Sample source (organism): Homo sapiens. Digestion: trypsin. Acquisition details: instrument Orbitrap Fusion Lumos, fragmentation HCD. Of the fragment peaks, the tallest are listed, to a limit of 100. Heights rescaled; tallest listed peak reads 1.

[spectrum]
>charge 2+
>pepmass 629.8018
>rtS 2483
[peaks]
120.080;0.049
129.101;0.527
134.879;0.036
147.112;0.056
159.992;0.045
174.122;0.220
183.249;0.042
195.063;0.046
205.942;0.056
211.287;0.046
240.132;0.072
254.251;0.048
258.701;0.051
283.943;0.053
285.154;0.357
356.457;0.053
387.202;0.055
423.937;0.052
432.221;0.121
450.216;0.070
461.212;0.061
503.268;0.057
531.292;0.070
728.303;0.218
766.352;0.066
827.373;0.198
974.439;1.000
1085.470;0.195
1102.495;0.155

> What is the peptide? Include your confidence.
(cam)-VQFVYDSSEK (confidence 85%); alternatively something unlisted (confidence 15%)

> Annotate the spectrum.
y8 974.439; a1 129.101; b2 285.154; y6 728.303; y7 827.373; y9-NH3 1085.470; y9 1102.495; b3 432.221; b4 531.292; y4 450.216; y1 147.112; immonium F 120.080

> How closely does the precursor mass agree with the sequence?
Since the calculated m/z is 629.8011, the error works out to +1.0 ppm.

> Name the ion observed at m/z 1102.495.
That peak, m/z 1102.495, is y9: the last 9 residues (QFVYDSSEK), charge 1+.

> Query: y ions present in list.
y1, y4, y6, y7, y8 and y9.

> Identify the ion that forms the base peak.
The m/z 974.439 peak is y8, meaning the last 8 residues (FVYDSSEK), charge 1+.